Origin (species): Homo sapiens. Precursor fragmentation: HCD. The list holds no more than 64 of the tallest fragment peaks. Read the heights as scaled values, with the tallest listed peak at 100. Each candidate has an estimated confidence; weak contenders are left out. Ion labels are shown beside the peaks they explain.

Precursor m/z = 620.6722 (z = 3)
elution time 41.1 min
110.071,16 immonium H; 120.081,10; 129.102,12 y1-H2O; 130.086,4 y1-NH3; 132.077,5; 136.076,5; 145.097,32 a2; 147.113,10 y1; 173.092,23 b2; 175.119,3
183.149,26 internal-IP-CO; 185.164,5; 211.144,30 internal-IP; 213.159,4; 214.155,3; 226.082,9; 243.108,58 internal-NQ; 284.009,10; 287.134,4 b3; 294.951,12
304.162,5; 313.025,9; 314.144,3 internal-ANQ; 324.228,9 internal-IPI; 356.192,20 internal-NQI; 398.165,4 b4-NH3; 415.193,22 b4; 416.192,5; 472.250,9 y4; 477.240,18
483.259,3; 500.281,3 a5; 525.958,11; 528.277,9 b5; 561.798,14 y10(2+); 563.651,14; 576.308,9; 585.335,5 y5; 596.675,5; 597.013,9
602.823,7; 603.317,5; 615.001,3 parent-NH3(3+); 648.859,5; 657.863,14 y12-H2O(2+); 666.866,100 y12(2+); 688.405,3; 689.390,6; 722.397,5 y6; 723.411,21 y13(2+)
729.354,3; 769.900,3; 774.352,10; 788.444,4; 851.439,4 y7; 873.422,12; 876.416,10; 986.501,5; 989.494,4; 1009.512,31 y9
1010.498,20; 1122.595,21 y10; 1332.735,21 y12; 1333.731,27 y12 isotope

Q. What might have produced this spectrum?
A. TANQIPIISAEHLTSHK (prob. 99%)